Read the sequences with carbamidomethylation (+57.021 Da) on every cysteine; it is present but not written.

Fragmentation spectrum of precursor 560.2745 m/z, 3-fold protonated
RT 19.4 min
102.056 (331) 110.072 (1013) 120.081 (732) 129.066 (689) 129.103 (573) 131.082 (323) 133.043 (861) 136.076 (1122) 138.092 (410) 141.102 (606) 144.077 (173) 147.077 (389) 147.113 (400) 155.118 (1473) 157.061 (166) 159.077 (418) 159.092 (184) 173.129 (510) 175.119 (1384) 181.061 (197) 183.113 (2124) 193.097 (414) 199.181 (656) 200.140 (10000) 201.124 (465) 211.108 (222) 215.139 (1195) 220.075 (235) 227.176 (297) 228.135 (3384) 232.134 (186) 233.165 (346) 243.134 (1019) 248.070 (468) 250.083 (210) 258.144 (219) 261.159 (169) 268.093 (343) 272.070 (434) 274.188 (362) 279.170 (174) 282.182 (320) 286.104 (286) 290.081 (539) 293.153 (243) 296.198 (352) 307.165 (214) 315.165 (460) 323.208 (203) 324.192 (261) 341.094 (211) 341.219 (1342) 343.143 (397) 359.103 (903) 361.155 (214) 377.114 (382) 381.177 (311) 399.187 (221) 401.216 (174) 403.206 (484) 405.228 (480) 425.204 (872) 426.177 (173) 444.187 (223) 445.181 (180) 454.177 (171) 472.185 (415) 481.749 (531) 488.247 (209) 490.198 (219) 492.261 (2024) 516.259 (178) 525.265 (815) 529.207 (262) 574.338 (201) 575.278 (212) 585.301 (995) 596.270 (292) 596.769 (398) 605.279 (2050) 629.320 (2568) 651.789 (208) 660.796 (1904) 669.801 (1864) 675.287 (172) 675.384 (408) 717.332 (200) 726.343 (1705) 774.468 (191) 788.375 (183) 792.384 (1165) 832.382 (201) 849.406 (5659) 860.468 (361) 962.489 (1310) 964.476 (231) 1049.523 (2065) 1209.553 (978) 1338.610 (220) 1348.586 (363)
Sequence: NLIECSIGYHSMVR
Estimated probability: 99%
Competing matches: n/a
Modifications: only the fixed ones; Calculated monoisotopic mass: 1677.7967 Da; Precursor error: +3.0 ppm; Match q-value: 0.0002; Precursor neutral mass: 1677.802 Da
Peak annotations: y1 +R 175.119, y2 +V 274.188, y3 +M 405.228, y4 +S 492.261, y5 +H 629.320, y5++ 315.165, y6 +Y 792.384, y7 +G 849.406, y7++ 425.204, y8 +I 962.489, y8++ 481.749, y9 +S 1049.523, y9++ 525.265, y10 +C 1209.553, y10++ 605.279, y11++ +E 669.801, y12++ +I 726.343, b2 +NL 228.135, b3 +I 341.219, b6 +ECS 717.332, y7-NH3 832.382, y9-H2O++ 516.259, y10-H2O++ 596.270, y10-NH3++ 596.769, y11-H2O++ 660.796, b2-NH3 211.108, b3-H2O 323.208, b3-NH3 324.192, a2 200.140, int SI-CO 173.129, int SI-H2O 183.113, int LI-CO 199.181, int SI 201.124, int IE-CO 215.139, int CS-CO 220.075, int LI 227.176, int IE 243.134, int CS 248.070, int SIG 258.144, int EC-H2O 272.070, int EC 290.081, int CSI-H2O 343.143, int ECS-H2O 359.103, int CSI 361.155, int ECS 377.114, int GYHS 445.181, int IECS 490.198, Imm-E 102.056, Imm-H 110.072, Imm-C(cam) 133.043, Imm-Y 136.076

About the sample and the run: Sample origin: Plasmodium falciparum 3D7. The sample: strain: 3D7; material: gametocytes; extract: acid-extracted histones, in-gel digest. Peptides were produced with trypsin as the protease. Source instrument: Q Exactive Plus.